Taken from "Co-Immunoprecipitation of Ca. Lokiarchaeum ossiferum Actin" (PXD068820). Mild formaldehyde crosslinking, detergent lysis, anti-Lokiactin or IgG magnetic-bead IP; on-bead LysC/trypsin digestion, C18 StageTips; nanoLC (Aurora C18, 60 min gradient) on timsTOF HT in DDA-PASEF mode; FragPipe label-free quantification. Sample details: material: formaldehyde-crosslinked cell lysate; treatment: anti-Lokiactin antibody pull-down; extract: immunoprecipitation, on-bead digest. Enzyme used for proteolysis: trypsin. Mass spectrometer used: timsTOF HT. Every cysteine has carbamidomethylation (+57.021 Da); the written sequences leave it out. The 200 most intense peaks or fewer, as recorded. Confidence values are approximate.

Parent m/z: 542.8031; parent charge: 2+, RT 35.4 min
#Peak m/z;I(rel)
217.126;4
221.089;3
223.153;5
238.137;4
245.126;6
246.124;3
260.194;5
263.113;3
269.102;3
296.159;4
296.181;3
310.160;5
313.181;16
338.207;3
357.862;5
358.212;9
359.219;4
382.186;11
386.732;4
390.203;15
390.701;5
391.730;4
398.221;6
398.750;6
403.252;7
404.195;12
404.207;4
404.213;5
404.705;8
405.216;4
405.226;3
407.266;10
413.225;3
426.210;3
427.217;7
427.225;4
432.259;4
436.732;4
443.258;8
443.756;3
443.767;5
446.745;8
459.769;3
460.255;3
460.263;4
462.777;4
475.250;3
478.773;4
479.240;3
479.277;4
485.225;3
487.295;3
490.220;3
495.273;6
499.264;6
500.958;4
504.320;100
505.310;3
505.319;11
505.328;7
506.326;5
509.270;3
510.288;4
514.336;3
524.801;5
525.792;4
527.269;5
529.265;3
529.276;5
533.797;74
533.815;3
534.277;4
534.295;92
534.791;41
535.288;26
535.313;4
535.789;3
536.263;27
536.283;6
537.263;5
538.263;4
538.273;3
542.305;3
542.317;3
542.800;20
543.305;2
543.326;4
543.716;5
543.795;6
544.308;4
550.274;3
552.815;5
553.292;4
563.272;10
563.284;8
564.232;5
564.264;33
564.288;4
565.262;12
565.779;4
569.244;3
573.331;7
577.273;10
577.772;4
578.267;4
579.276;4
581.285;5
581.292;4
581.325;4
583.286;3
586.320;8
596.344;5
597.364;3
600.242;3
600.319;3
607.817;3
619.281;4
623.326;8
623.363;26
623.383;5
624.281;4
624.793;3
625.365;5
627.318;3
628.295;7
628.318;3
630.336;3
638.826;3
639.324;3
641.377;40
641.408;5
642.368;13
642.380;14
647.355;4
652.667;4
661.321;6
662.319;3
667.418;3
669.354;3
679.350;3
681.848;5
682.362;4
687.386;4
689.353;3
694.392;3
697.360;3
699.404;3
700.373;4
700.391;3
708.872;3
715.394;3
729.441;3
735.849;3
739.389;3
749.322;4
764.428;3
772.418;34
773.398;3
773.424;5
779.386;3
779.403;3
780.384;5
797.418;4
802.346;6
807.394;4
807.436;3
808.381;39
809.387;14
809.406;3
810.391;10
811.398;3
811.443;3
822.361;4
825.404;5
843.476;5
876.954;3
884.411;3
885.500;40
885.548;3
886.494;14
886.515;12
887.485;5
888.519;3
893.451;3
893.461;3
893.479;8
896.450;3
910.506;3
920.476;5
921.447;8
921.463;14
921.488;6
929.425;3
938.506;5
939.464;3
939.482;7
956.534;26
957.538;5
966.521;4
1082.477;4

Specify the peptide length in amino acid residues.
Residues: 9.

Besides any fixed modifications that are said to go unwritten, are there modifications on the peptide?
No, nothing to report.

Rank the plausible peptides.
- QALMHPFIK	99%

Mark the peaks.
245.126: int(PF)
260.194: y2
296.159: b3-NH3
358.212: int(PFI)
359.219: int(PFI) M+1
382.186: int(HPF)
404.207: b7-H2O++
407.266: y3
426.210: b4-H2O
443.258: y7++
443.756: y7++ M+1
478.773: y8++
479.240: int(LMHP)
487.295: y4-NH3
495.273: int(HPFI)
504.320: y4
505.319: y4 M+1
505.328: y4 M+1
506.326: y4 M+2
533.797: prec-H2O++
534.295: prec-NH3++
542.800: prec++
543.305: prec++ M+1
553.292: a5
563.272: b5-H2O
564.264: b5-NH3
565.262: b5-NH3 M+1
581.285: b5
641.377: y5
642.380: y5 M+1
661.321: b6-NH3
662.319: b6-NH3 M+1
772.418: y6
773.424: y6 M+1
797.418: a7
807.394: b7-H2O
808.381: b7-NH3
809.387: b7-NH3 M+1
810.391: b7-NH3 M+2
811.398: b7-NH3 M+3
825.404: b7
885.500: y7
920.476: b8-H2O
921.463: b8-NH3
938.506: b8
956.534: y8
957.538: y8 M+1

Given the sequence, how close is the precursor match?
theoretical_mz=542.8022; error=+1.6 ppm.